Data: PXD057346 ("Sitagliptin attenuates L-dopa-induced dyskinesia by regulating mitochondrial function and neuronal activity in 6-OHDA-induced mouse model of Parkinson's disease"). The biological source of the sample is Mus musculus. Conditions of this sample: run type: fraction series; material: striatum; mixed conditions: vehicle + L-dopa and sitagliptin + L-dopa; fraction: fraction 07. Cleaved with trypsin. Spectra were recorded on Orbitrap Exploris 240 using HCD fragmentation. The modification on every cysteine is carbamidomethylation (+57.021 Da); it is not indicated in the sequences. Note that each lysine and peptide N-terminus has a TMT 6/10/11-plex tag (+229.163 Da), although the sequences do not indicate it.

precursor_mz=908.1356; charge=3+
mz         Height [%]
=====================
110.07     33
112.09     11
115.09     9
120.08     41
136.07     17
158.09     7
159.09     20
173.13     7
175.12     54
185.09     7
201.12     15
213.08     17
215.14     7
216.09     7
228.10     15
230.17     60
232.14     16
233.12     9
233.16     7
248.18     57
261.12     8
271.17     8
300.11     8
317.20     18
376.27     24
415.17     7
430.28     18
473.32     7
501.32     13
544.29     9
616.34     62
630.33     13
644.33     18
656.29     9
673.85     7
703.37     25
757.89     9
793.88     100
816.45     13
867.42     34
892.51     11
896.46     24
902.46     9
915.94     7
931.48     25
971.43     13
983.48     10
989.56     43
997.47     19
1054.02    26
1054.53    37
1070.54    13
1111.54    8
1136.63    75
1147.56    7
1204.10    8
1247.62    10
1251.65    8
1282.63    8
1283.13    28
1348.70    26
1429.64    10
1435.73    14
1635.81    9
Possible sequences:
1) SLADSLDRAESPDFPYLNTLLR (99%)
Mods: only the fixed ones | Formula: C118[13C]4H193N30[15N]O39 | Calculated mass: 2721.4176 Da | Precursor error: -12.0 ppm | Bonds covered: 16 of 21 | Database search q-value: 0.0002 | Protein: Exosome complex exonuclease RRP44 (Dis3, Q9CSH3) | Protein positions: 720-741 | Taxon: Mus musculus | Observed mass: 2721.385 Da
Peaks accounted for: imm R-NH3 = 112.09; imm F = 120.08; imm Y = 136.07; y1-NH3 = 158.09; int(SL-CO) = 173.13; y1 = 175.12; int(SP) = 185.09; int(SL) = 201.12; int(PD) = 213.08; int(TL) = 215.14; int(NT) = 216.09; whole tag = 230.17; int(PY-CO) = 233.12; int(PY) = 261.12; y2-NH3 = 271.17; int(SPD) = 300.11; b1 = 317.20; b2 = 430.28; a3 = 473.32; b3 = 501.32; b8 2+ = 544.29; b4 = 616.34; b10 2+ = 644.33; b5 = 703.37; b13 2+ = 793.88; b6 = 816.45; b14 2+ = 867.42; y7 = 892.51; y15 2+ = 896.46; p-NH3 3+ = 902.46; b15 2+ = 915.94; b7 = 931.48; y8 = 989.56; b16 2+ = 997.47; b8-NH3 = 1070.54; y19 2+ = 1111.54; y9 = 1136.63; y10 = 1251.65; y11 = 1348.70; y12 = 1435.73; y14 = 1635.81